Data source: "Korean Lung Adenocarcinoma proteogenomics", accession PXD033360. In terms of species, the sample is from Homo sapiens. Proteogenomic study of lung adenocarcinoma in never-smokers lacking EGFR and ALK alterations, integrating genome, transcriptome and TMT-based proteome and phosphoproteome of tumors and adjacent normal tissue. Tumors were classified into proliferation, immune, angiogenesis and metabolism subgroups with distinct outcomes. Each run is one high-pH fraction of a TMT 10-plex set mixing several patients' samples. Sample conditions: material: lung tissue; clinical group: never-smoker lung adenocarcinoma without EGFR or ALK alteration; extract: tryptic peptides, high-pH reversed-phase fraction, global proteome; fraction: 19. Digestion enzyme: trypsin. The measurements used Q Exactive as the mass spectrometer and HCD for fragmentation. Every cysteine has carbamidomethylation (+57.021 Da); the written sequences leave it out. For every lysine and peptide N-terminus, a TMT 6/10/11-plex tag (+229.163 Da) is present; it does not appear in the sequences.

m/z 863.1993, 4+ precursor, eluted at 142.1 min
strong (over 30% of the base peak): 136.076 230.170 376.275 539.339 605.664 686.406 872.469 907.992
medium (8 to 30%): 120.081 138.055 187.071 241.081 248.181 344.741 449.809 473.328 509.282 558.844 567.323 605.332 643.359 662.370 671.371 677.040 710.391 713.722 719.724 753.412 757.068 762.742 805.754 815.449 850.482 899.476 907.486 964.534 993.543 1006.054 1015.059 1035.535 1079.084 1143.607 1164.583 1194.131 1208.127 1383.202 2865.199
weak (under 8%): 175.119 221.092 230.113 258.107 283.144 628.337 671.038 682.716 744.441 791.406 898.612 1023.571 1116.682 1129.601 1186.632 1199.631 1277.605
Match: TKPIW[Dioxidation]TRNPDDITQEEYGEFYK
Est. probability: 0.90
Lower-ranked matches: none found
Mods: dioxidation on W5 | Elemental formula: C148[13C]12H240N33[15N]3O48 | Explained intensity: 78% | Bonds covered: 16 of 21 | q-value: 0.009 | Protein match: Heat shock protein HSP 90-beta (HSP90AB1, P08238) | Taxon: Homo sapiens | Measured neutral mass: 3448.768 Da
Peaks accounted for: 539.339 [y2+]; 907.992 [b11++]; 376.275 [y1+]; 605.664 [b11+++]; 872.469 [y5+]; 686.406 [y3+]; 230.170 [cleaved tag]; 136.076 [imm. Y]; 1035.535 [y6+]; 719.724 [b14+++]; 1208.127 [b16++]; 1006.054 [b13-H2O++]; 850.482 [b10++]; 1143.607 [b15++]; 762.742 [b15+++]; 567.323 [b10+++]; 964.534 [b12++]; 1015.059 [b13++]; 1079.084 [b14++]; 558.844 [b5++]; 815.449 [y4+]; 677.040 [b13+++]; 120.081 [imm. F]; 805.754 [b16+++]; 643.359 [b12+++]; 899.476 [b11-NH3++]; 449.809 [b4++]; 187.071 [GE internal]; 344.741 [b2++]; 1164.583 [y7+]; 230.113 [TQ internal]; 1116.682 [b5+]; 744.441 [b8++]; 221.092 [YG internal]; 258.107 [QE internal]; 898.612 [b4+]